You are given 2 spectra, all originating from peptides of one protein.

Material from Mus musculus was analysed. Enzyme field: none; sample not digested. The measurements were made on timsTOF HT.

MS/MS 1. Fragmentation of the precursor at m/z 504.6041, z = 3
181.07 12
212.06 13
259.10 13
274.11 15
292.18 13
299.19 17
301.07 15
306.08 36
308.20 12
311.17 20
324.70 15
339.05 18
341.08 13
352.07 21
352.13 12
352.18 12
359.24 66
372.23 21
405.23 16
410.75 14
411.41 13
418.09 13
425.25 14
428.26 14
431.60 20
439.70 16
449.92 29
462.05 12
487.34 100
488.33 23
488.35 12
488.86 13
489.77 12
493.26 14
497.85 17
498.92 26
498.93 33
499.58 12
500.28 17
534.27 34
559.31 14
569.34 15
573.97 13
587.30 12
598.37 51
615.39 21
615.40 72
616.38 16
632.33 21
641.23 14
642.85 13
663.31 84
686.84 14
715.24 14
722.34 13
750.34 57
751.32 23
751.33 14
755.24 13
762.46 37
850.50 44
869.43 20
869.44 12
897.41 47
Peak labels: [(359.24, "y3"), (487.34, "y4"), (615.40, "y5"), (308.20, "y5++"), (762.46, "y6"), (425.25, "y7++"), (489.77, "y8++"), (405.23, "b3"), (534.27, "b4"), (663.31, "b5"), (750.34, "b6"), (897.41, "b7"), (598.37, "y5-NH3"), (498.92, "parent-NH3+++")]
What it could be:
* RTFEESFQKALR 99%

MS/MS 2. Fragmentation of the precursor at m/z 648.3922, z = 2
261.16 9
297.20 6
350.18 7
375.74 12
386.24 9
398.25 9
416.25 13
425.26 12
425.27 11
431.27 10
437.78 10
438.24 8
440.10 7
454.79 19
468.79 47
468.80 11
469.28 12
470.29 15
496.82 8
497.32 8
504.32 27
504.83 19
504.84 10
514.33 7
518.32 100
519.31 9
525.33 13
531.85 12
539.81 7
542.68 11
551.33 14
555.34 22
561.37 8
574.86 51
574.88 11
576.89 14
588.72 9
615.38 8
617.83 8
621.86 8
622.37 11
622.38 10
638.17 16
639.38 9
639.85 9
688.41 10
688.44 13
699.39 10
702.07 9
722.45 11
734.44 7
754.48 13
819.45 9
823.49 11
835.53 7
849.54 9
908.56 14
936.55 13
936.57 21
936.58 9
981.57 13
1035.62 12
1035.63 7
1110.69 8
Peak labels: [(981.57, "y9"), (555.34, "y10++"), (386.24, "b4"), (514.33, "b5"), (615.38, "b6"), (823.49, "b8"), (936.57, "b9"), (468.79, "b9++"), (1035.63, "b10"), (518.32, "b10++"), (574.86, "b11++"), (297.20, "b3-H2O"), (639.38, "parent-H2O++")]
What it could be:
* SVKAKTAHIVLE 99%

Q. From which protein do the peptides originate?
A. Carbamoyl-phosphate synthase [ammonia], mitochondrial (Cps1, Q8C196).

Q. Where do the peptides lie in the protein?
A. SVKAKTAHIVLE (40-51), RTFEESFQKALR (803-814).

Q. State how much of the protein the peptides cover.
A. That is 24 of 1500 residues, so 2%.